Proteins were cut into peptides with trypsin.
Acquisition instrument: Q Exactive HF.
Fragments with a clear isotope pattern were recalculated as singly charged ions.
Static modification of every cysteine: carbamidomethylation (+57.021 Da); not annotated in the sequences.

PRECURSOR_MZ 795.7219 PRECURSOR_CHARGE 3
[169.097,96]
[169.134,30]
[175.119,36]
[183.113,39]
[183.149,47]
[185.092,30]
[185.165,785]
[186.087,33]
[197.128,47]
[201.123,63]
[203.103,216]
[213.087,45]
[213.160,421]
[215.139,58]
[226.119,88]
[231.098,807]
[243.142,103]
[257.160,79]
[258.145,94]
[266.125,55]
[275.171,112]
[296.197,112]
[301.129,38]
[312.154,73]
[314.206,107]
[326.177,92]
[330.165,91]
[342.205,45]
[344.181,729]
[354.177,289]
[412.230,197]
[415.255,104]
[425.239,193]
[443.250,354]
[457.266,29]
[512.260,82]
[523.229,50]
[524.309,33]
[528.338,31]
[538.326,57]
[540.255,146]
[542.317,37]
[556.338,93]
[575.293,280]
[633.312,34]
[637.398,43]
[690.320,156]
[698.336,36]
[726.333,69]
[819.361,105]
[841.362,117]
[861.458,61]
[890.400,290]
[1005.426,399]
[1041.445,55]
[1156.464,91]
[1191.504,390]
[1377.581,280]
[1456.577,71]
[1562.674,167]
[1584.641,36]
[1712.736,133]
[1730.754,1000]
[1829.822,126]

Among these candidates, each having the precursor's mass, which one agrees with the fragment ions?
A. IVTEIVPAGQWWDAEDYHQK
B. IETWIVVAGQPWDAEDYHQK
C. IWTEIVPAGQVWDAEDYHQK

Select A (IVTEIVPAGQWWDAEDYHQK).

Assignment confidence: near certain
Ion assignments: internal-PA (169.097), internal-VP-CO (169.134), internal-VT-H2O (183.113), a2 (185.165), internal-GQ (186.087), internal-VP (197.128), internal-VT (201.123), internal-TE-CO (203.103), internal-TE-H2O (213.087), b2 (213.160), internal-PAG (226.119), internal-TE (231.098), y2-H2O (257.160), y2-NH3 (258.145), internal-HQ (266.125), y2 (275.171), b3-H2O (296.197), internal-YH (301.129), internal-VTE-H2O (312.154), b3 (314.206), internal-VTE (330.165), internal-EIV (342.205), internal-TEI (344.181), internal-PAGQ (354.177), y3 (412.230), a4 (415.255), b4-H2O (425.239), b4 (443.250), a5 (528.338), b5-H2O (538.326), internal-PAGQW (540.255), b5 (556.338), y4 (575.293), b6-H2O (637.398), y5 (690.320), internal-PAGQWW (726.333), y6 (819.361), y7 (890.400), y8 (1005.426), y9 (1191.504), y10 (1377.581), y12 (1562.674), y14-H2O (1712.736), y14 (1730.754), y15 (1829.822)